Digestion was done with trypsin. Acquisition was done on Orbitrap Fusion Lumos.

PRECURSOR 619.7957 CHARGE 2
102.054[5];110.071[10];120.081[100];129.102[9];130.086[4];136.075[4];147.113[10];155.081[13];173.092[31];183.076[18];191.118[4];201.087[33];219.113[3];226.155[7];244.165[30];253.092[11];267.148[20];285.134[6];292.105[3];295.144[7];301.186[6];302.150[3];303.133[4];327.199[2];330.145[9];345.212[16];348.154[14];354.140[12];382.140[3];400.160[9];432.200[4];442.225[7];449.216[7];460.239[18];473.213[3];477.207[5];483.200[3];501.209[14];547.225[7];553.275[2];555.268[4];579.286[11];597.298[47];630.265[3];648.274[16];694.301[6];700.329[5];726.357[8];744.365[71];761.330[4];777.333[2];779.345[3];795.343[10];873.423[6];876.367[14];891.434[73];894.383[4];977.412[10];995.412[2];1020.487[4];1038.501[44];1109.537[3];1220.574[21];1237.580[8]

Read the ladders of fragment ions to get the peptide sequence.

The precursor is at m/z 619.7957, its charge is 2+, and its neutral mass is 1237.577 Da.

For the y series, read from the C-terminus and start from water plus a proton (19.018):
y1 147.113: +128.095 = K
y2 244.165: +97.052 = P
y3 345.212: +101.047 = T
y4 460.239: +115.027 = D
y5 597.298: +137.059 = H
y6 744.365: +147.067 = F
y7 891.434: +147.069 = F
y8 1038.501: +147.067 = F
y9 1109.537: +71.036 = A
Last y ion to MH+: 129.05 = E

Start at 1.007 (a proton) and follow the b series from the N-terminus:
b2 201.087: +200.080 = tentatively A + E, order unknown
b3 348.154: +147.067 = F
b? 779.345: +431.191 = residues not identified by this step
b? 894.383: +115.038 = D
MH+ - H2O - last b ion: 326.19 = residues not identified by this step

The matched peptide reads EAFFFHDTPK and has a calculated mass of 1237.577 Da.

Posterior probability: 0.99
Fragment matches: 120.081 [immonium F], 891.434 [y7], 744.365 [y6], 597.298 [y5], 1038.501 [y8], 201.087 [b2], 173.092 [a2], 244.165 [y2], 267.148 [internal-FF-CO], 460.239 [y4], 183.076 [b2-H2O], 345.212 [y3], 348.154 [b3], 501.209 [internal-FHDT], 876.367 [b7-H2O], 354.140 [internal-HDT], 579.286 [y5-H2O], 253.092 [internal-HD], 977.412 [b8-H2O], 110.071 [immonium H], 147.113 [y1], 400.160 [internal-FHD], 330.145 [b3-H2O], 129.102 [y1-H2O], 726.357 [y6-H2O], 295.144 [internal-FF], 547.225 [internal-FFHD], 226.155 [y2-H2O], 442.225 [y4-H2O], 873.423 [y7-H2O], 285.134 [internal-FH], 477.207 [b4-H2O], 102.054 [a1], 894.383 [b7], 432.200 [internal-FFH], 555.268 [y9++], 130.086 [y1-NH3], 191.118 [internal-AF-CO], 1020.487 [y8-H2O], 1109.537 [y9], 219.113 [internal-AF], 779.345 [b6], 327.199 [y3-H2O]